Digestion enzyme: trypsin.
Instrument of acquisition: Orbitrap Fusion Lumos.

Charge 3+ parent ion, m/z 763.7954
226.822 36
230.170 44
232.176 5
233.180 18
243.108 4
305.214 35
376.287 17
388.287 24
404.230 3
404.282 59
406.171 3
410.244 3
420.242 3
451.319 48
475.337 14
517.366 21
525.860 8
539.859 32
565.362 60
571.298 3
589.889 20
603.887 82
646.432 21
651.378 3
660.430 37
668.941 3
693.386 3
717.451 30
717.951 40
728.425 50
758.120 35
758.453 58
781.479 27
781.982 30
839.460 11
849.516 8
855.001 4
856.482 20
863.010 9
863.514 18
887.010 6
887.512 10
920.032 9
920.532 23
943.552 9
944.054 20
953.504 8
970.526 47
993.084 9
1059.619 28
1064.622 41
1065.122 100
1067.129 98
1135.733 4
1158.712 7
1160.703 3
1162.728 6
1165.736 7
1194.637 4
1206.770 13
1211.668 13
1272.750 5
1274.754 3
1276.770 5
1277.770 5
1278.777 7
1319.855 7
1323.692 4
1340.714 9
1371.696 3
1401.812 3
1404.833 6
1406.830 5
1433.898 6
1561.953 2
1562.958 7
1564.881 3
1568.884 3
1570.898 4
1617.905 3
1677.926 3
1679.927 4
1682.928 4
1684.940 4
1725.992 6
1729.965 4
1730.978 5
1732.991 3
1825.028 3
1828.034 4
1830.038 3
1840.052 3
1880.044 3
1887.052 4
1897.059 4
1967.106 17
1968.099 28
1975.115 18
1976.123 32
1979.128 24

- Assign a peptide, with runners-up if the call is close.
  [TMTpro]-VLK[TMTpro]EQINQYNK[TMTpro] (prob. 0.99)

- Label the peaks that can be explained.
  y1: 451.319
y2: 565.362
y3: 728.425
y4: 856.482
y5: 970.526
y7: 1211.668
y8: 1340.714
y9(2+): 887.010
y10(2+): 943.552
b1: 404.282
b2: 517.366
b3(2+): 475.337
b4(2+): 539.859
b5: 1206.770
b5(2+): 603.887
b6: 1319.855
b6(2+): 660.430
b7: 1433.898
b7(2+): 717.451
b8: 1561.953
b8(2+): 781.479
b9(2+): 863.010
b10(2+): 920.032
y4-17: 839.460
y5-17: 953.504
y7-17: 1194.637
y8-17: 1323.692
a1: 376.287
prec-17(3+): 758.120
NQ internal: 243.108
NQY internal: 406.171
cleaved tag: 305.214
b7(2+) iso1: 717.951
prec-17(3+) iso1: 758.453
b8(2+) iso1: 781.982
y9(2+) iso1: 887.512
y10(2+) iso1: 944.054

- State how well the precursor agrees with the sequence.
  Theory gives m/z 763.7964; the error is then -1.3 ppm.